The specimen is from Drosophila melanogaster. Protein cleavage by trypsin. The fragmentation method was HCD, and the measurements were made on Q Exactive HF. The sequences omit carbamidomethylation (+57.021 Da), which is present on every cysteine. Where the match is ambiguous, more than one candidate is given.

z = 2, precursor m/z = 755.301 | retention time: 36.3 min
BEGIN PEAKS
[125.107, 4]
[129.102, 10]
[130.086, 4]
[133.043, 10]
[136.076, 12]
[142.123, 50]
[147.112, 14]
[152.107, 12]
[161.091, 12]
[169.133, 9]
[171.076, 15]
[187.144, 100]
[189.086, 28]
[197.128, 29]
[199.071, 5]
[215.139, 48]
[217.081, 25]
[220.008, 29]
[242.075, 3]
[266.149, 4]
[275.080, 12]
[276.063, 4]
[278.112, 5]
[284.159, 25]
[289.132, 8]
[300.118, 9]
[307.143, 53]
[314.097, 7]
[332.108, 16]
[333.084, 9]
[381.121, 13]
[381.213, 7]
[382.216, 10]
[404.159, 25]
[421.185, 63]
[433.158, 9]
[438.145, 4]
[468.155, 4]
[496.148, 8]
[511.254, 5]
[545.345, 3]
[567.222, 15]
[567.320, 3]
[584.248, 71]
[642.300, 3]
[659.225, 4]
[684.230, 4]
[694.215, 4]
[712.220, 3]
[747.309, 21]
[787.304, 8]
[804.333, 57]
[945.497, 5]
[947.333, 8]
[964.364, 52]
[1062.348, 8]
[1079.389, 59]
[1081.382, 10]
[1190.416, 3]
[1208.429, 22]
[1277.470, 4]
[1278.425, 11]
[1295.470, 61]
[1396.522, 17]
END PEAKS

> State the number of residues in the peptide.
Its length is 12 residues.

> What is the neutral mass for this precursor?
1508.587 Da, calculated as (m/z − 1.00728) × 2.

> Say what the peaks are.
{"y1 +K": 147.112, "y2 +C": 307.143, "y3 +N": 421.185, "y4 +Y": 584.248, "y5 +Y": 747.309, "y6 +G": 804.333, "y7 +C": 964.364, "y8 +D": 1079.389, "y9 +E": 1208.429, "y10 +S": 1295.470, "y11 +T": 1396.522, "b2 +IT": 215.139, "y1-H2O": 129.102, "y1-NH3": 130.086, "y2-H2O": 289.132, "y3-NH3": 404.159, "y4-NH3": 567.222, "y6-NH3": 787.304, "y7-NH3": 947.333, "y9-H2O": 1190.416, "b2-H2O": 197.128, "b3-H2O": 284.159, "a2": 187.144, "int. TS-CO": 161.091, "int. TS-H2O": 171.076, "int. TS": 189.086, "int. SE-H2O": 199.071, "int. SE": 217.081, "int. NC": 275.080, "int. DC": 276.063, "int. YN": 278.112, "int. SED-H2O": 314.097, "int. SED": 332.108, "int. DCG": 333.084, "int. CGY": 381.121, "int. TSED": 433.158, "int. YNC": 438.145, "int. DCGY": 496.148, "imm(C(cam))": 133.043, "imm(Y)": 136.076}

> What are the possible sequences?
ITSEDCGYYNCK
ID confidence: 0.99
Other possibilities: none close

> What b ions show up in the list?
b2.

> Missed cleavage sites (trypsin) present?
Missed cleavages: none.

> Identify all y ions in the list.
y1, y2, y3, y4, y5, y6, y7, y8, y9, y10 and y11.